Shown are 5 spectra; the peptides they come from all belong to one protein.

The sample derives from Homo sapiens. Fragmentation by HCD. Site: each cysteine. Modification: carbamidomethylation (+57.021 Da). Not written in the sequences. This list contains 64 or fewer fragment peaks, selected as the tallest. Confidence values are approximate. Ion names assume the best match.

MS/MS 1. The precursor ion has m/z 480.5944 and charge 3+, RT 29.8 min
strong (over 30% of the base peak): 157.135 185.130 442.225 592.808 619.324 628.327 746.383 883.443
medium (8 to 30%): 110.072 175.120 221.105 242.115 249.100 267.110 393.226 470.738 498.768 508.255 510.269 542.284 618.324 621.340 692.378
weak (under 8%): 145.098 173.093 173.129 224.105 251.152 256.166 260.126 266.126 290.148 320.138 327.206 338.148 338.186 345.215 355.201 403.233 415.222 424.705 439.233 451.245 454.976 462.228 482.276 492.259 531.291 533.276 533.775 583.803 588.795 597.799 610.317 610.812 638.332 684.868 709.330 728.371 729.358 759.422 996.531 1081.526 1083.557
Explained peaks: 175.12: y1 +R | 290.15: y2 +D | 403.23: y3 +L | 531.29: y4 +Q | 618.32: y5 +S | 746.38: y6 +Q | 883.44: y7 +H | 442.23: y7^2 | 996.53: y8 +I | 498.77: y8^2 | 1083.56: y9 +S | 542.28: y9^2 | 592.81: y10^2 +T | 628.33: y11^2 +A | 684.87: y12^2 +L | 185.13: b2 +AL | 256.17: b3 +A | 728.37: y6-H2O | 729.36: y6-NH3 | 533.28: y9-H2O^2 | 533.78: y9-NH3^2 | 583.80: y10-H2O^2 | 619.32: y11-H2O^2 | 510.27: b10-H2O^2 | 157.14: a2 | 145.10: internal-AT-CO | 173.09: internal-AT | 242.12: internal-ATS-H2O | 251.15: internal-IH | 260.13: internal-ATS | 266.13: internal-HQ | 338.19: internal-SIH | 439.23: internal-TSIH | 110.07: imm. H
Best match: ALATSIHQSQLDR
Certainty: confident

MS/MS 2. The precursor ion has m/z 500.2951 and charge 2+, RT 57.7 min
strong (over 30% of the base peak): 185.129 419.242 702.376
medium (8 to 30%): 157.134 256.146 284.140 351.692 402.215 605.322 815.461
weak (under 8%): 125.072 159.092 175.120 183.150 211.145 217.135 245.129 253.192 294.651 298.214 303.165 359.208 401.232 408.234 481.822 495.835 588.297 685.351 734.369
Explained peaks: 175.12: y1 +R | 419.24: y3 +PF | 605.32: y4 +W | 303.17: y4^2 | 702.38: y5 +P | 351.69: y5^2 | 815.46: y6 +L | 408.23: y6^2 | 185.13: b2 +AL | 298.21: b3 +L | 401.23: y3-H2O | 402.22: y3-NH3 | 588.30: y4-NH3 | 294.65: y4-NH3^2 | 685.35: y5-NH3 | 157.13: a2 | 183.15: internal-LP-CO | 211.15: internal-LP | 217.14: internal-PF-CO | 245.13: internal-PF | 256.15: internal-PW-CO | 284.14: internal-PW | 159.09: imm. W
Best match: ALLPWPFR
Certainty: confident

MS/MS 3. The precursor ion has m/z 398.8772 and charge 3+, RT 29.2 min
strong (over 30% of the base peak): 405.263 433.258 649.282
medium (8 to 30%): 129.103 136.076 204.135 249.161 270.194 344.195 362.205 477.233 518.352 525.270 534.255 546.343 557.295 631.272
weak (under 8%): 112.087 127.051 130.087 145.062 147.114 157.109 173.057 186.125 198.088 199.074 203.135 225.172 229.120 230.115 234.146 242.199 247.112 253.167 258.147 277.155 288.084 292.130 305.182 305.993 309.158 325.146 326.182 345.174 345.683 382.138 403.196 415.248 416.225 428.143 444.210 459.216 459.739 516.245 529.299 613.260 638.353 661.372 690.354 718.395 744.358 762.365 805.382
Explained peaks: 147.11: y1 +K | 204.14: y2 +G | 305.18: y3 +T | 362.21: y4 +G | 477.23: y5 +D | 534.26: y6 +G | 649.28: y7 +N[+0.9840] | 325.15: y7^2 | 762.37: y8 +L | 270.19: b2 +RL | 433.26: b3 +Y | 546.34: b4 +L | 661.37: b5 +N[+0.9840] | 718.40: b6 +G | 129.10: y1-H2O | 130.09: y1-NH3 | 186.13: y2-H2O | 344.20: y4-H2O | 230.12: y5-H2O^2 | 516.25: y6-H2O | 631.27: y7-H2O | 744.36: y8-H2O | 253.17: b2-NH3 | 415.25: b3-H2O | 242.20: a2 | 405.26: a3 | 145.06: internal-N[+0.9840]G-CO | 173.06: internal-N[+0.9840]G | 229.12: internal-LN[+0.9840] | 249.16: internal-LY-CO | 277.16: internal-LY | 288.08: internal-N[+0.9840]GD | 112.09: imm. R-NH3 | 136.08: imm. Y
Best match: RLYLN[+0.9840]GDGTGK
Certainty: confident

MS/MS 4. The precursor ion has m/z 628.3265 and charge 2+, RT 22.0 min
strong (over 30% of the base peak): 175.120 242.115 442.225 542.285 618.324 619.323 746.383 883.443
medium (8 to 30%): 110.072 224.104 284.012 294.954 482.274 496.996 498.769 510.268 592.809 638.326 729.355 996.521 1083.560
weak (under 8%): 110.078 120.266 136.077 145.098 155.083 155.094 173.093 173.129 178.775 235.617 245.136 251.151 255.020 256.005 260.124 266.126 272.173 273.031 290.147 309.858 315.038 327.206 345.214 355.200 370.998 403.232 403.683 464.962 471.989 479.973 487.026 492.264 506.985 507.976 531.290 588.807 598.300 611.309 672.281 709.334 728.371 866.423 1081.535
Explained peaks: 175.12: y1 +R | 290.15: y2 +D | 403.23: y3 +L | 531.29: y4 +Q | 618.32: y5 +S | 746.38: y6 +Q | 883.44: y7 +H | 442.23: y7^2 | 996.52: y8 +I | 498.77: y8^2 | 1083.56: y9 +S | 542.29: y9^2 | 592.81: y10^2 +T | 173.09: b2 +AT | 260.12: b3 +S | 510.27: b5 +IH | 638.33: b6 +Q | 1081.54: b10 | 728.37: y6-H2O | 729.36: y6-NH3 | 866.42: y7-NH3 | 155.08: b2-H2O | 242.12: b3-H2O | 355.20: b4-H2O | 492.26: b5-H2O | 145.10: a2 | 482.27: a5 | 619.32: parent-H2O^2 | 251.15: internal-IH | 266.13: internal-HQ | 110.07: imm. H
Best match: ATSIHQSQLDR
Certainty: confident

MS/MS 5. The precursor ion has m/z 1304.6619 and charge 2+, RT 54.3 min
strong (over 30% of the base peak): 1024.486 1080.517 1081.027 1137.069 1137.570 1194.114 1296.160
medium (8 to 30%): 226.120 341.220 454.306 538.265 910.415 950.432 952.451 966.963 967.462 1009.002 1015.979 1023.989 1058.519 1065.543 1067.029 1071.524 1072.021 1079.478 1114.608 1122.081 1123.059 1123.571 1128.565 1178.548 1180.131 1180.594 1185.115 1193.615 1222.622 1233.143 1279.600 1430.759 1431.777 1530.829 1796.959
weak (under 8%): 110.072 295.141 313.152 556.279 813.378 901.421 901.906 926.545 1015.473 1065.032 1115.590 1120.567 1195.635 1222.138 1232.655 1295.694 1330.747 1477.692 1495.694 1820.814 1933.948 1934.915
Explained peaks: 926.55: y8 | 1114.61: y10 +TS | 1430.76: y13 +TSQ | 556.28: b6 | 813.38: b8 +QE | 950.43: b9 +H | 1079.48: b10 +E | 1178.55: b11 +V | 1279.60: b12 +T | 910.42: b17^2 | 966.96: b18^2 +L | 1023.99: b19^2 +N | 1080.52: b20^2 +L | 1137.07: b21^2 +L | 1193.62: b22^2 +L | 1222.14: b23^2 +G | 538.27: b6-H2O | 901.42: b17-H2O^2 | 901.91: b17-NH3^2 | 1015.47: b19-NH3^2 | 1071.52: b20-H2O^2 | 1072.02: b20-NH3^2 | 1128.57: b21-NH3^2 | 1296.16: parent-NH3^2 | 295.14: internal-SPQ-H2O | 313.15: internal-SPQ | 341.22: internal-LNL | 454.31: internal-LNLL | 110.07: imm. H | 967.46: b18^2 M+1 | 1015.98: b19-NH3^2 M+1 | 1024.49: b19^2 M+1 | 1081.03: b20^2 M+1 | 1137.57: b21^2 M+1 | 1194.11: b22^2 M+1
Best match: GSPQSVQEHEVTSQTSHLNLLLGF
Certainty: confident

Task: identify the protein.
TNF receptor-associated factor 1 (TRAF1, Q13077).

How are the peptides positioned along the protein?
GSPQSVQEHEVTSQTSHLNLLLGF (99-122), ALATSIHQSQLDR (214-226), ATSIHQSQLDR (216-226), RLYLNGDGTGK (308-318), ALLPWPFR (335-342).

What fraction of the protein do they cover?
Coverage = 56/416 residues = 13%.